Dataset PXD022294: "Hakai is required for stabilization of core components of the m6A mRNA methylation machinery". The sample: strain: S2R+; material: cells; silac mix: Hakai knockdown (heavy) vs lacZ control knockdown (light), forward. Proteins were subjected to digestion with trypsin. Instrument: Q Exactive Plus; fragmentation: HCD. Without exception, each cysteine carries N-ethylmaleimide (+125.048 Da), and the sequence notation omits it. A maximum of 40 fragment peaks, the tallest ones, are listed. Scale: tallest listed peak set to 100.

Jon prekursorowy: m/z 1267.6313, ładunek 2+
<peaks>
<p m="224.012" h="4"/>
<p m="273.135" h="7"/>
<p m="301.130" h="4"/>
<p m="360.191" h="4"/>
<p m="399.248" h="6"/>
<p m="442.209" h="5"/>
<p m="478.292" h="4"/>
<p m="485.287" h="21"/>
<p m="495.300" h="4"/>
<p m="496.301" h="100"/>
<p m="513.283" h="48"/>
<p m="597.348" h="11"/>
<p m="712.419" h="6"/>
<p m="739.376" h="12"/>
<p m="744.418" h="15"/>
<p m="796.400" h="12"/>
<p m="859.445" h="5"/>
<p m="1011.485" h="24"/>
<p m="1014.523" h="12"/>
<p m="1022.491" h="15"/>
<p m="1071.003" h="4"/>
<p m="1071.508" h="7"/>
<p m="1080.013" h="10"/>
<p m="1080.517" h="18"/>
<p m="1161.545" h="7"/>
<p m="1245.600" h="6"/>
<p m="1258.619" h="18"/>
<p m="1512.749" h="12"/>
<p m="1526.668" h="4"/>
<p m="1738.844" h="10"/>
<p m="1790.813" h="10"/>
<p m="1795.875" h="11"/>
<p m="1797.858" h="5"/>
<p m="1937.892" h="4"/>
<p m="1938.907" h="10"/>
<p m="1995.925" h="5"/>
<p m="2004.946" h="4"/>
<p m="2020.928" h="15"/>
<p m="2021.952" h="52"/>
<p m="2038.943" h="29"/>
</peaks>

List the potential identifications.
VIYHPEGPEGPEQELDFTPPFK(+8) (good, 90%)

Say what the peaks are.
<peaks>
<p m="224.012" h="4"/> ?
<p m="273.135" h="7"/> internal-YH-CO
<p m="301.130" h="4"/> internal-YH
<p m="360.191" h="4"/> ?
<p m="399.248" h="6"/> y3
<p m="442.209" h="5"/> ?
<p m="478.292" h="4"/> y4-H2O
<p m="485.287" h="21"/> a4
<p m="495.300" h="4"/> ?
<p m="496.301" h="100"/> y4
<p m="513.283" h="48"/> b4
<p m="597.348" h="11"/> y5
<p m="712.419" h="6"/> ?
<p m="739.376" h="12"/> b6
<p m="744.418" h="15"/> y6
<p m="796.400" h="12"/> b7
<p m="859.445" h="5"/> y7
<p m="1011.485" h="24"/> y18 2+
<p m="1014.523" h="12"/> ?
<p m="1022.491" h="15"/> b9
<p m="1071.003" h="4"/> y19-H2O 2+
<p m="1071.508" h="7"/> y19-NH3 2+
<p m="1080.013" h="10"/> y19 2+
<p m="1080.517" h="18"/> y19 2+ isotope
<p m="1161.545" h="7"/> y20 2+
<p m="1245.600" h="6"/> ?
<p m="1258.619" h="18"/> parent-H2O 2+
<p m="1512.749" h="12"/> y13
<p m="1526.668" h="4"/> ?
<p m="1738.844" h="10"/> y15
<p m="1790.813" h="10"/> b16
<p m="1795.875" h="11"/> y16
<p m="1797.858" h="5"/> ?
<p m="1937.892" h="4"/> b17
<p m="1938.907" h="10"/> ?
<p m="1995.925" h="5"/> ?
<p m="2004.946" h="4"/> y18-NH3
<p m="2020.928" h="15"/> b18-H2O
<p m="2021.952" h="52"/> y18
<p m="2038.943" h="29"/> b18
</peaks>

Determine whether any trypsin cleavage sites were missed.
No.